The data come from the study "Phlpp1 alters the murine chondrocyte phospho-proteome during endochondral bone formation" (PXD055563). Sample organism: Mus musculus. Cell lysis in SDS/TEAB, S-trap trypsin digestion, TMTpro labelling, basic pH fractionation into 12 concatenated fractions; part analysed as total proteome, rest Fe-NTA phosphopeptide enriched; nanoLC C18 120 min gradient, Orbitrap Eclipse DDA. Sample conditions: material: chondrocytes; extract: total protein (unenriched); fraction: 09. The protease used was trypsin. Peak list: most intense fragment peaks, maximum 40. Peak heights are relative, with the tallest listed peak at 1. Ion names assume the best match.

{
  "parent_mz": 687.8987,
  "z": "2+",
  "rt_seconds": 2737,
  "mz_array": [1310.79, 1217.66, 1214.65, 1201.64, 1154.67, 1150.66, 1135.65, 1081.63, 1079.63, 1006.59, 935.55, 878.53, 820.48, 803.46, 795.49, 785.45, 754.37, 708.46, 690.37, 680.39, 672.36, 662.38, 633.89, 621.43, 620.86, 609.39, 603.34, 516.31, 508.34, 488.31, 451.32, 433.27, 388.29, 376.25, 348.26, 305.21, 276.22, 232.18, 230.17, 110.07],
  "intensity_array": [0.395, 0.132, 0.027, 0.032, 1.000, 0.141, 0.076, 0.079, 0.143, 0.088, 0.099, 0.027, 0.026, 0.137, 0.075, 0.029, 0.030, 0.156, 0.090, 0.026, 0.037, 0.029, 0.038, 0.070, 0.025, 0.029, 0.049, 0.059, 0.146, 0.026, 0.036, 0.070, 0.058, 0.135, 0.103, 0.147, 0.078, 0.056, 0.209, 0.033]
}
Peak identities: 708.46 [y4+], 305.21 [tag ion], 508.34 [y2+], 803.46 [b6-CH4SO+], 376.25 [b1+], 348.26 [a1+], 935.55 [y7-CH4SO+], 690.37 [b5-CH4SO+], 795.49 [y5+], 621.43 [y3+], 433.27 [b2+], 516.31 [b3-CH4SO+], 603.34 [b4-CH4SO+], 754.37 [b5+], 878.53 [y6-CH4SO+]
Assignment: [TMTpro]-AGM[Oxidation]SSLK[TMTpro]G - confident
PTMs: a TMTpro tag on the N-terminus, oxidation on M3 and a TMTpro tag on K7 | Explained intensity: 33% | Cleavages seen: 6 of 7 | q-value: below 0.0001 | Source protein: T-complex protein 1 subunit zeta (Cct6a, P80317) | Taxon: Mus musculus | Measured neutral mass: 1373.783 Da | Order taken from the database: K7-G8